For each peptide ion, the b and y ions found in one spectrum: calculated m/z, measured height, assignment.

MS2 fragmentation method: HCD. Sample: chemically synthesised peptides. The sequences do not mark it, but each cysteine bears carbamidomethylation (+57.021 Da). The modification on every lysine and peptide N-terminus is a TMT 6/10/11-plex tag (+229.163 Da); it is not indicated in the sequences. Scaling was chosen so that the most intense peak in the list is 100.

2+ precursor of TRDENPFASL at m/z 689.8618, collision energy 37
132.102 10 y1
219.134 25 y2
290.171 2 y3
331.218 19 b1
423.219 49 b5²⁺
471.746 100 b6²⁺
487.319 1 b2
534.292 6 y5
545.280 91 b7²⁺
580.799 60 b8²⁺
602.346 9 b3
624.315 19 b9²⁺
731.389 5 b4
845.431 19 b5
942.484 1 b6
1089.553 5 b7
1160.590 4 b8

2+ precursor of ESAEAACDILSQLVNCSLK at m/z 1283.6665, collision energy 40
359.213 25 b1
376.276 49 y1
446.245 26 b2
489.360 20 y2
517.282 19 b3
576.392 20 y3
646.325 61 b4
717.362 50 b5
736.422 23 y4
788.399 34 b6
850.465 40 y5
948.429 13 b7
949.534 23 y6
1062.618 13 y7
1063.456 100 b8
1176.540 31 b9
1190.677 7 y8
1277.708 19 y9
1289.625 19 b10
1376.656 6 b11
1390.793 10 y10
1503.877 6 y11
1504.715 9 b12
1617.799 4 b13

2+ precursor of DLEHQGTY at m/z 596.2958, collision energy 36
182.081 7 y1
283.129 4 y2
345.197 12 b1
362.695 24 b4²⁺
426.724 24 b5²⁺
455.235 19 b6²⁺
458.281 13 b2
505.759 3 b7²⁺
587.324 100 b3
605.268 1 y5
724.383 41 b4
852.441 3 b5
909.463 1 b6

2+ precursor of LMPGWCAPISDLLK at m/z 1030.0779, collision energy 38
343.254 100 b1
376.276 42 y1
474.295 69 b2
489.360 16 y2
571.348 2 b3
602.444 27 y3
628.369 7 b4
717.471 5 y4
793.434 1 y12²⁺
804.503 10 y5
814.448 5 b5
917.587 1 y6
974.479 7 b6
1014.640 19 y7
1045.516 6 b7
1085.677 5 y8
1245.707 3 y9
1431.787 1 y10
1457.712 2 b11
1585.861 4 y12

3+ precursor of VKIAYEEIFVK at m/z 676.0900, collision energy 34
311.710 1 y3²⁺
329.239 5 b1
343.752 8 b2²⁺
376.276 35 y1
400.294 14 b3²⁺
435.812 32 b4²⁺
475.344 31 y2
517.344 18 b5²⁺
581.865 37 b6²⁺
622.413 51 y3
646.387 100 b7²⁺
686.497 2 b2
702.929 47 b8²⁺
735.497 15 y4
776.463 19 b9²⁺
799.581 1 b3
825.997 4 b10²⁺
849.516 5 y10²⁺
864.539 9 y5
870.618 2 b4
993.582 5 y6
1156.645 3 y7
1162.724 1 b6
1291.766 2 b7
1404.850 1 b8

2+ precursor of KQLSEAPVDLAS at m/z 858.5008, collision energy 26
177.087 2 y2
558.345 26 b6²⁺
587.428 2 b1
601.319 6 y6
606.871 8 b7²⁺
656.405 16 b8²⁺
672.356 2 y7
713.919 100 b9²⁺
715.487 2 b2
770.461 39 b10²⁺
805.980 31 b11²⁺
828.571 2 b3
915.603 1 b4
1044.645 4 b5
1115.682 9 b6

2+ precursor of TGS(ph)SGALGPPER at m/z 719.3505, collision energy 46
175.119 100 y1
304.162 5 y2
331.218 29 b1
388.239 22 b2
401.214 13 y3
498.267 27 y4
555.289 22 y5
668.373 7 y6
699.291 4 b5
739.410 4 y7
770.328 5 b6
796.431 6 y8
883.463 5 y9

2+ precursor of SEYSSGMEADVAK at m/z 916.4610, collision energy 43
317.202 52 b1
376.276 66 y1
446.245 100 b2
447.313 50 y2
546.381 42 y3
609.308 33 b3
661.408 11 y4
696.340 21 b4
732.445 11 y5
783.372 13 b5
840.394 27 b6
861.488 5 y6
971.434 11 b7
992.528 2 y7
1049.550 3 y8
1100.477 10 b8
1136.582 3 y9
1171.514 3 b9
1223.614 3 y10
1286.541 20 b10
1385.609 1 b11
1456.646 1 b12

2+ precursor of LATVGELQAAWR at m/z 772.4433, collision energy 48
175.119 91 y1
343.254 100 b1
361.198 17 y2
414.291 66 b2
432.235 11 y3
437.233 1 y7²⁺
503.272 14 y4
515.339 65 b3
614.407 25 b4
631.331 6 y5
671.429 42 b5
744.415 15 y6
800.472 72 b6
873.458 2 y7
913.556 11 b7
1029.548 4 y9
1041.614 5 b8
1112.651 2 b9
1130.595 4 y10
1201.632 7 y11
1369.768 2 b11

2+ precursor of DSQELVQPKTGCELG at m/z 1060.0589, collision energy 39
345.197 50 b1
432.229 22 b2
560.288 33 b3
689.330 100 b4
742.430 8 b9²⁺
802.414 69 b5
821.464 2 b11²⁺
901.483 44 b6
966.001 4 b13²⁺
993.524 6 y7
1022.543 2 b14²⁺
1029.541 25 b7
1090.576 47 y8
1218.635 4 y9
1317.703 2 y10

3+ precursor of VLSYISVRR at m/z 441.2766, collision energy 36
166.114 1 y2²⁺
175.119 97 y1
215.648 7 y3²⁺
259.164 12 y4²⁺
315.706 12 y5²⁺
329.239 35 b1
331.220 5 y2
397.238 7 y6²⁺
430.288 6 y3
440.754 9 y7²⁺
442.323 39 b2
497.296 25 y8²⁺
517.320 31 y4
529.355 100 b3
574.355 13 b8²⁺
630.405 9 y5
692.418 41 b4
793.468 3 y6
805.502 5 b5
880.500 6 y7
892.534 3 b6
991.603 2 b7
993.584 5 y8

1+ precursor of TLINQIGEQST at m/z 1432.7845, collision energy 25
331.218 5 b1
444.302 15 b2
521.220 1 y5
557.386 39 b3
634.304 3 y6
671.429 25 b4
762.363 2 y7
799.488 62 b5
876.406 6 y8
912.572 100 b6
969.593 19 b7
989.490 2 y9
1098.636 44 b8
1102.574 3 y10
1226.694 43 b9
1313.726 32 b10

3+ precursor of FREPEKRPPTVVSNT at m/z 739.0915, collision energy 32
662.382 50 b3
664.398 50 y10²⁺
701.422 50 b7²⁺
777.446 100 y12²⁺